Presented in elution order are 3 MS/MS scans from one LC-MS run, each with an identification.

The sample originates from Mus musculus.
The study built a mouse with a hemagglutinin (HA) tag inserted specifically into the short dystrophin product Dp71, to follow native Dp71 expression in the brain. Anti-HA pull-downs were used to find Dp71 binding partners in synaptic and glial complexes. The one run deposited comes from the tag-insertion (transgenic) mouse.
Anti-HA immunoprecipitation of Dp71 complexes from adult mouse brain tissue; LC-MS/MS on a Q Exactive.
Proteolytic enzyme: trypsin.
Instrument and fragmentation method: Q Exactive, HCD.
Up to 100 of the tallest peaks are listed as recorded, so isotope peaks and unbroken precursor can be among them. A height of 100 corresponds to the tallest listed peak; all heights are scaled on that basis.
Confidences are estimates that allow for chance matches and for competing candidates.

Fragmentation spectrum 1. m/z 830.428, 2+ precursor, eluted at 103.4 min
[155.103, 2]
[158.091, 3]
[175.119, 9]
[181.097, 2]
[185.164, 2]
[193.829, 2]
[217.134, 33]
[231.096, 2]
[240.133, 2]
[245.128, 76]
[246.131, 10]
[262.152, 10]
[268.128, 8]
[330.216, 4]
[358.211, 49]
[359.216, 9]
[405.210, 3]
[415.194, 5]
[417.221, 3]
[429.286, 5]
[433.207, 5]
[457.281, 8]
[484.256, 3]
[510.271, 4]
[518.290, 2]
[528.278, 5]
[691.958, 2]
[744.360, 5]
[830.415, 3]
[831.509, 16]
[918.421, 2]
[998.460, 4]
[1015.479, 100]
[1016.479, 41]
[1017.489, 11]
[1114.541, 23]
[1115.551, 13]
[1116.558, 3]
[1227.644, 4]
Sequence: STPFIVPSSPTEQGGR
Certainty: 0.90
Competing matches: -
Elemental formula: C72H114N20O25
Explained intensity: 88%
Peaks accounted for:
1015.479 → y10
245.128 → int(PF)
358.211 → int(PFI)
1016.479 → y10 iso1
217.134 → int(PF-CO)
1114.541 → y11
1115.551 → y11 iso1
1017.489 → y10 iso2
246.131 → int(PF) iso1
359.216 → int(PFI) iso1
175.119 → y1
268.128 → b3-H2O
457.281 → int(PFIV)
415.194 → b4-H2O
528.278 → b5-H2O
433.207 → b4
744.360 → y7
1227.644 → y12
998.460 → y10-NH3
417.221 → y4
158.091 → y1-NH3
1116.558 → y11 iso2
405.210 → a4
830.415 → p++
918.421 → y9
231.096 → int(TE)

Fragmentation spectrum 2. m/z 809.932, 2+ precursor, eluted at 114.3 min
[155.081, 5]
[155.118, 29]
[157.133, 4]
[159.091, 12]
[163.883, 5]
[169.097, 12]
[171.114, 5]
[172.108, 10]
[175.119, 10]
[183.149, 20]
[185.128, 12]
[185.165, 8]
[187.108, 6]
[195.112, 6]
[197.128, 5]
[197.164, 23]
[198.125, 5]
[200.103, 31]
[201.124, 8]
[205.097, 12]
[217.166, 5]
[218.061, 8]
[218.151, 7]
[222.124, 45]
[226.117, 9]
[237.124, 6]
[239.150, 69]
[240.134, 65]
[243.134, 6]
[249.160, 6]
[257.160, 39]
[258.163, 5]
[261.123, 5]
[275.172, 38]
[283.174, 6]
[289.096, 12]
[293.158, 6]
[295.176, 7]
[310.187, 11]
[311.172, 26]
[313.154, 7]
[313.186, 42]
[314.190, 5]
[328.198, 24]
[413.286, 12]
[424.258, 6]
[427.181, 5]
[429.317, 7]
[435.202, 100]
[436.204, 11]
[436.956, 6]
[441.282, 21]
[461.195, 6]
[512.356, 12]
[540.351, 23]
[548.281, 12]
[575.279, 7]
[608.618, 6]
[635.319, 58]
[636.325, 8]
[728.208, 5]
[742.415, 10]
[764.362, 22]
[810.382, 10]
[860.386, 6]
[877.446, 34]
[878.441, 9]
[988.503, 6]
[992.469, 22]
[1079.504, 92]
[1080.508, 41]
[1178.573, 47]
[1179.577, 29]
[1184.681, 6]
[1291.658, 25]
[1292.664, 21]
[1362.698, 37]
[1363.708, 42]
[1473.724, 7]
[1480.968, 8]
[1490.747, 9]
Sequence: KQALVSDLESIC[+57.0215]GAK
Certainty: 0.99
Competing matches: -
Elemental formula: C68H119N19O24S
Explained intensity: 77%
Peaks accounted for:
435.202 → y4
1079.504 → y10
239.150 → b2-H2O
240.134 → b2-NH3
635.319 → y6
1178.573 → y11
313.186 → int(QAL)
1363.708 → y13 iso1
1080.508 → y10 iso1
257.160 → b2
275.172 → y3
1362.698 → y13
877.446 → y8
200.103 → int(QA)
1179.577 → y11 iso1
311.172 → b3-NH3
1291.658 → y12
328.198 → b3
540.351 → b5
992.469 → y9
764.362 → y7
1292.664 → y12 iso1
441.282 → b4
289.096 → int(C[+57.0215]GA)
413.286 → a4
185.128 → int(AL)
548.281 → y5
169.097 → int(VS-H2O)
512.356 → a5
436.204 → y4 iso1
310.187 → b3-H2O
742.415 → b7
172.108 → int(QA-CO)
1490.747 → y14
218.061 → int(C[+57.0215]G)
201.124 → y2-NH3
636.325 → y6 iso1
1473.724 → y14-NH3
218.151 → y2
187.108 → int(VS)
424.258 → b4-NH3
243.134 → int(LE)
258.163 → b2 iso1
314.190 → int(QAL) iso1
157.133 → int(AL-CO)

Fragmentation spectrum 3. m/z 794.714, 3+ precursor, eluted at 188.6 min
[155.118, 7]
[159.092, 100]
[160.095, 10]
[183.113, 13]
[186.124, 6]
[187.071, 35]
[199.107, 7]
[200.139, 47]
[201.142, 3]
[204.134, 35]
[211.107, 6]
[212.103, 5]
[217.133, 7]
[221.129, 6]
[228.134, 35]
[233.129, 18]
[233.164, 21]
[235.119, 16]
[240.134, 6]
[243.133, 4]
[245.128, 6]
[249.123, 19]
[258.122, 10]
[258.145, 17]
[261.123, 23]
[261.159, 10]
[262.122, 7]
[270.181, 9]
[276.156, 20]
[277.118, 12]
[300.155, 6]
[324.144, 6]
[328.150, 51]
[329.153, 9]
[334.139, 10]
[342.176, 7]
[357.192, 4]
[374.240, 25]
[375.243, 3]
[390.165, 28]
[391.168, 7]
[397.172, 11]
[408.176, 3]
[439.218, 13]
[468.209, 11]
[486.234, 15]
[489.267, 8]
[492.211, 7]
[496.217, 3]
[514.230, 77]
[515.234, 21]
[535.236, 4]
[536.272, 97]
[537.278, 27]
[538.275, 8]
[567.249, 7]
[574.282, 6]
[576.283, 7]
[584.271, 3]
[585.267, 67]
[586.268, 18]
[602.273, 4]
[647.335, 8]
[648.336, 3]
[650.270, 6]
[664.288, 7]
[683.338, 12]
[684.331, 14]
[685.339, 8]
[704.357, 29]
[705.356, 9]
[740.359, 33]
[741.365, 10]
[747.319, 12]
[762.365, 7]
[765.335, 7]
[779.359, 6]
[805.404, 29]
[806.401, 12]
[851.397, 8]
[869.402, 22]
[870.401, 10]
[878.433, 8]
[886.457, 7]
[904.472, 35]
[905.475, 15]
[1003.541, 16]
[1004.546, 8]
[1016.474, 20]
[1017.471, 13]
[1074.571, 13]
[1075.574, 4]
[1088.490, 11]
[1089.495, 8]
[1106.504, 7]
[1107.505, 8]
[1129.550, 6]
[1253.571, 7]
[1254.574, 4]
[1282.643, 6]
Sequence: NLNPHWNETFLFEGFPYEK
Certainty: 0.99
Competing matches: -
Elemental formula: C114H152N26O31
Explained intensity: 41%
Peaks accounted for:
159.092 → immonium W
536.272 → y4
200.139 → a2
228.134 → b2
740.359 → y6
390.165 → int(PYE)
537.278 → y4 iso1
869.402 → y7
1016.474 → y8
276.156 → y2
258.145 → y2-H2O
439.218 → y3
1017.471 → y8 iso1
683.338 → y5
1088.490 → b9-H2O
870.401 → y7 iso1
334.139 → int(FEG)
741.365 → y6 iso1
160.095 → immonium W iso1
1107.505 → b9 iso1
851.397 → y7-H2O
1089.495 → b9-H2O iso1
1106.504 → b9
1253.571 → b10
342.176 → b3
765.335 → int(PHWNET)
391.168 → int(PYE) iso1
576.283 → b5
762.365 → b6
492.211 → int(NETF)
211.107 → b2-NH3
1129.550 → y9
535.236 → int(NPHW)
1254.574 → b10 iso1
201.142 → a2 iso1